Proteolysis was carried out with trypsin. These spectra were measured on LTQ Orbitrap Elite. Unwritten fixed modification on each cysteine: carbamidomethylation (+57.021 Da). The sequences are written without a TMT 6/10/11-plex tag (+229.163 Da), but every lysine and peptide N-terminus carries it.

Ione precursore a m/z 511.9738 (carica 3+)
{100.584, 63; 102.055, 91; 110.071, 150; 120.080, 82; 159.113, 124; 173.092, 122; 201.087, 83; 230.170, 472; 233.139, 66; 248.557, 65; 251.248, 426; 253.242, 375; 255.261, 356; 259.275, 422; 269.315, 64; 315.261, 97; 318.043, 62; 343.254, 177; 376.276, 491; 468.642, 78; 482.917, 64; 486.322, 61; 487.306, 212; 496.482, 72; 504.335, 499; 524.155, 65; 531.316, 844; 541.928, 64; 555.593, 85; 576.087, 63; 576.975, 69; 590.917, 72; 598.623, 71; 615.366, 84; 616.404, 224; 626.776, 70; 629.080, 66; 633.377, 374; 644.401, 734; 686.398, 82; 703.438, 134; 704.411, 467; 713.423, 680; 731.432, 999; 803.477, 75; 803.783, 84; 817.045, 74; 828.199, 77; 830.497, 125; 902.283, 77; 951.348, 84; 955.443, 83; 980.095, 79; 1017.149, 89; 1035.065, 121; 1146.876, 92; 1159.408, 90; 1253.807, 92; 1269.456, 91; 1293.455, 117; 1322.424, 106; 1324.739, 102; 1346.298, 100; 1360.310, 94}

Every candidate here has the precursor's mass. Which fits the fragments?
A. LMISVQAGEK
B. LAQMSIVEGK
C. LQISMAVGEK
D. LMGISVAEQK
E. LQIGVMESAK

D: LMGISVAEQK.

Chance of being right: 99%
Peak labels: 376.28 is y1 +K | 504.34 is y2 +Q | 633.38 is y3 +E | 704.41 is y4 +A | 803.48 is y5 +V | 343.25 is b1 +L | 531.32 is b3 +MG | 644.40 is b4 +I | 731.43 is b5 +S | 830.50 is b6 +V | 486.32 is y2-H2O | 487.31 is y2-NH3 | 615.37 is y3-H2O | 686.40 is y4-H2O | 713.42 is b5-H2O | 315.26 is a1 | 616.40 is a4 | 703.44 is a5 | 173.09 is int(AE-CO) | 201.09 is int(AE) | 102.06 is Imm-E | 230.17 is whole tag